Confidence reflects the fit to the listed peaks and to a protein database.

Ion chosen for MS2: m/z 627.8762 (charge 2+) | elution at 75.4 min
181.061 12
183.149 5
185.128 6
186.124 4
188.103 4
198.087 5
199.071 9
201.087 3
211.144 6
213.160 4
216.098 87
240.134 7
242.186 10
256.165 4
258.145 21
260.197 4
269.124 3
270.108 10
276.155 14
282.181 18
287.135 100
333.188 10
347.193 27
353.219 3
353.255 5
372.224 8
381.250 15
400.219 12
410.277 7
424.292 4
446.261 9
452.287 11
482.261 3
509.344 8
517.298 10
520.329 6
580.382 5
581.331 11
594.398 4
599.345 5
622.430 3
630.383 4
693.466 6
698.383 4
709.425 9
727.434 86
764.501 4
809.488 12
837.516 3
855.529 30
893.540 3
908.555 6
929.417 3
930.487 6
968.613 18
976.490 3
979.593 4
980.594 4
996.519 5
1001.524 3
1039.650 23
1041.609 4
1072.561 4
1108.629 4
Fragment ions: 276.16 (y2 +EK), 347.19 (y3 +A), 446.26 (y4 +V), 517.30 (y5 +A), 630.38 (y6 +L), 727.43 (y7 +P), 855.53 (y8 +K), 968.61 (y9 +L), 1039.65 (y10 +A), 520.33 (y10^2), 216.10 (b2 +SQ), 287.14 (b3 +A), 400.22 (b4 +L), 809.49 (b8), 908.56 (b9 +V), 979.59 (b10 +A), 1108.63 (b11 +E), 258.15 (y2-H2O), 709.43 (y7-H2O), 837.52 (y8-H2O), 198.09 (b2-H2O), 199.07 (b2-NH3), 269.12 (b3-H2O), 270.11 (b3-NH3), 188.10 (a2), 372.22 (a4), 183.15 (internal-PL-CO), 201.09 (internal-AE), 211.14 (internal-PL), 242.19 (internal-LK), 282.18 (internal-PLA), 381.25 (internal-PLAV), 410.28 (internal-ALKP), 452.29 (internal-PLAVA), 581.33 (internal-PLAVAE), 980.59 (b10 isotope)
First choice: SQALKPLAVAEK
Est. probability: 0.99
Formula: C56H99N15O17
Precursor error: +2.8 ppm
Bond coverage: 10 of 11
Protein match: Small ribosomal subunit protein uS9 (rpsI, Q8KBK5)
Position in protein: 45-56
Species: Chlorobaculum tepidum
Neutral mass: 1253.738 Da
Residues whose order the peaks leave open: S1-Q2
Probably co-isolated: IAAAGADVVQVDK [z=2] - 185.13 (b2), 256.17 (b3), 930.49 (y9), 1001.52 (y10), 1072.56 (y11)

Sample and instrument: Organism: Chlorobaculum tepidum TLS. The sample: material: whole cell lysate; time: 40 hours post incubation. The sample was digested using trypsin. Note that fragmentation was by HCD.